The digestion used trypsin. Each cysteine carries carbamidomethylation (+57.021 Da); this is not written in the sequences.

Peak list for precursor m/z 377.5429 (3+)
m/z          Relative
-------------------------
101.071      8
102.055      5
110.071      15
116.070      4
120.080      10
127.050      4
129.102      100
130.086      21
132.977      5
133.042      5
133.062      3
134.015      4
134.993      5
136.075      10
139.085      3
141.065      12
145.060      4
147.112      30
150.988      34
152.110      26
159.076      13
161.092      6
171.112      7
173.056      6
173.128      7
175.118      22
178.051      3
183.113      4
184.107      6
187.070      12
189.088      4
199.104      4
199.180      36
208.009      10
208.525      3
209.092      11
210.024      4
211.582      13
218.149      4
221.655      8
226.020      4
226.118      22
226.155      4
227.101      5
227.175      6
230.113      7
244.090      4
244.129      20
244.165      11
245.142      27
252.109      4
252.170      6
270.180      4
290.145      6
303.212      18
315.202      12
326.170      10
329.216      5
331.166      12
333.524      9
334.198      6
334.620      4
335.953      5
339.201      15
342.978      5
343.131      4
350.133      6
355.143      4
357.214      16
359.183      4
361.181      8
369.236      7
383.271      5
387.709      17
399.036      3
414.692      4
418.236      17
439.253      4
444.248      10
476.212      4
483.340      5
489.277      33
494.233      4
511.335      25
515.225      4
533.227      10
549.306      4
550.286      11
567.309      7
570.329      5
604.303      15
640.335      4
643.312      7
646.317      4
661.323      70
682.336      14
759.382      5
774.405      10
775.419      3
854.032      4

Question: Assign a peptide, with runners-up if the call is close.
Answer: DKIIGDADRK, very strong

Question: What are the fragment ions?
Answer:
147.112  y1
303.212  y2
152.110  y2^2+
418.236  y3
489.277  y4
245.142  y4^2+
604.303  y5
661.323  y6
331.166  y6^2+
774.405  y7
387.709  y7^2+
444.248  y8^2+
244.129  b2
357.214  b3
129.102  y1-H2O
130.086  y1-NH3
643.312  y6-H2O
226.118  b2-H2O
227.101  b2-NH3
339.201  b3-H2O
329.216  a3
244.090  int GDA
775.419  y7 M+1

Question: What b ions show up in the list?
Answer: b2 and b3.

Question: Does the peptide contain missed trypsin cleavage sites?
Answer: 2, located after K2 and R9.

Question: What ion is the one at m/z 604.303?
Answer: You are looking at y5 at m/z 604.303, which corresponds to the last 5 residues (DADRK), charge 1+.